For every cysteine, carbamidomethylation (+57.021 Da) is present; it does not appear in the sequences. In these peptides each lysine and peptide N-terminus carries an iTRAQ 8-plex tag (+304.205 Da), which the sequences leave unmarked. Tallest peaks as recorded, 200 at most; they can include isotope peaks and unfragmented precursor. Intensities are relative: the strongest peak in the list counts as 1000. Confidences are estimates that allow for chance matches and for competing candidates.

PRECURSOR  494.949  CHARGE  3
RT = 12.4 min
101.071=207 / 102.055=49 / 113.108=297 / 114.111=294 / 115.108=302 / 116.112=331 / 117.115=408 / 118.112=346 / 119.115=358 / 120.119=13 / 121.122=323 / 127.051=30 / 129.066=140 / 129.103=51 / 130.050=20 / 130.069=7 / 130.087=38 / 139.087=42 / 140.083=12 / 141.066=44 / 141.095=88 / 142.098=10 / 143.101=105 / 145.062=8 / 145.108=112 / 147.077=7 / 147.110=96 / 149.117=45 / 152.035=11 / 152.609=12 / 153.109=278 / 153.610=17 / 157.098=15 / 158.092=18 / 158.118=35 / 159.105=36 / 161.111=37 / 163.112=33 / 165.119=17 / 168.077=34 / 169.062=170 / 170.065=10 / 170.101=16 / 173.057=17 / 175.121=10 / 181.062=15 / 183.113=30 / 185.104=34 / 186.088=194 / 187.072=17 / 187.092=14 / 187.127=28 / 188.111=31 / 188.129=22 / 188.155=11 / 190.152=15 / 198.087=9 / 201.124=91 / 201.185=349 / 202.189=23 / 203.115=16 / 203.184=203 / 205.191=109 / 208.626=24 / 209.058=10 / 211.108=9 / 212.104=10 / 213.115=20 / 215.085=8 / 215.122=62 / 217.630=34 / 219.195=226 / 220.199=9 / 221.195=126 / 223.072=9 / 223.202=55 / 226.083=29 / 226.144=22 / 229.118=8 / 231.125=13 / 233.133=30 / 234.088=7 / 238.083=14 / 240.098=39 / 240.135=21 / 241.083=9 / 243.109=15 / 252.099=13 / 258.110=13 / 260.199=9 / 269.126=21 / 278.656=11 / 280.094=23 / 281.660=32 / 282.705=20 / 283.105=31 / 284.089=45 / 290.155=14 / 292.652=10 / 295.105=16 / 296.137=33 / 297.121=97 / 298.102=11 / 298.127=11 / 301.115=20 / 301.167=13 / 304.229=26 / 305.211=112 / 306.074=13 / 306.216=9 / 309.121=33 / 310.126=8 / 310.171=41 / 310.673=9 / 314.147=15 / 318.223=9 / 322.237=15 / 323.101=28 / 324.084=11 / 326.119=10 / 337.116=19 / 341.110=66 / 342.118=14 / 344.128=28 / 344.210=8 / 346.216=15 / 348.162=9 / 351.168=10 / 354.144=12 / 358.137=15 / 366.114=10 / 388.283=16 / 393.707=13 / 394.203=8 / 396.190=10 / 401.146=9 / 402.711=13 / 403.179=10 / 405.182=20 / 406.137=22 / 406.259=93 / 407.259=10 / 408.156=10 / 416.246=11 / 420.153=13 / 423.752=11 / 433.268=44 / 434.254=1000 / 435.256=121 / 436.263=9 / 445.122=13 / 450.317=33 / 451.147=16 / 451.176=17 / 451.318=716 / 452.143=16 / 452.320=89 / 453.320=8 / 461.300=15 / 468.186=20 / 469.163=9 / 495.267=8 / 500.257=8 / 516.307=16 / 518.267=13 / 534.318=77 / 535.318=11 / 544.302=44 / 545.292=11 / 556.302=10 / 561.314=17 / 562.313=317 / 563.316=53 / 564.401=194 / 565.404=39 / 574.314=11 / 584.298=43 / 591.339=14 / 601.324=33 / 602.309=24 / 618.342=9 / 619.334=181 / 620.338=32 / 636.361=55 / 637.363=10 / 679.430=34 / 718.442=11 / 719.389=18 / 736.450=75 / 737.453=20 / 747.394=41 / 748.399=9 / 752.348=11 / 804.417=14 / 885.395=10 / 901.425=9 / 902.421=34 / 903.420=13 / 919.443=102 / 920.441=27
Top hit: EQGQGDLK - 99%
Mods: only the fixed ones
Formula: C49[13C]14H107N17[15N]2O21
Monoisotopic mass: 1481.8299 Da
Measured neutral mass: 1481.825 Da
Explained peaks:
- imm Q, 101.071
- imm E, 102.055
- reporter ion, 113.108
- reporter ion, 114.111
- reporter ion, 115.108
- reporter ion, 116.112
- reporter ion, 117.115
- reporter ion, 118.112
- reporter ion, 119.115
- reporter ion, 120.119
- reporter ion, 121.122
- int. GQG, 243.109
- y2++, 282.705
- int. QGD, 301.115
- cleaved tag, 305.211
- cleaved tag iso1, 306.216
- int. QGQ, 314.147
- int. GQGD, 358.137
- a1, 406.259
- a1 iso1, 407.259
- y5-H2O++, 423.752
- b1, 434.254
- b1 iso1, 435.256
- b1 iso2, 436.263
- y1, 451.318
- y1 iso1, 452.320
- y1 iso2, 453.320
- a2, 534.318
- a2 iso1, 535.318
- b2-H2O, 544.302
- b2-NH3, 545.292
- b2, 562.313
- b2 iso1, 563.316
- y2, 564.401
- y2 iso1, 565.404
- a3, 591.339
- b3-H2O, 601.324
- b3-NH3, 602.309
- b3, 619.334
- b3 iso1, 620.338
- y3, 679.430
- y4-H2O, 718.442
- a4, 719.389
- y4, 736.450
- y4 iso1, 737.453
- b4, 747.394
- b4 iso1, 748.399
- b5, 804.417
- b6-H2O, 901.425
- b6-NH3, 902.421
- b6-NH3 iso1, 903.420
- b6, 919.443
- b6 iso1, 920.441

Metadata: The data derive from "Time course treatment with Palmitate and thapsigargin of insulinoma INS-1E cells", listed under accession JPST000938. The biological material was derived from Rattus rattus. Conditions of this sample: material: INS-1E insulinoma cells; strain: INS-1E. The proteins were cleaved with trypsin. Note that the data were acquired on LTQ Orbitrap Velos with HCD fragmentation.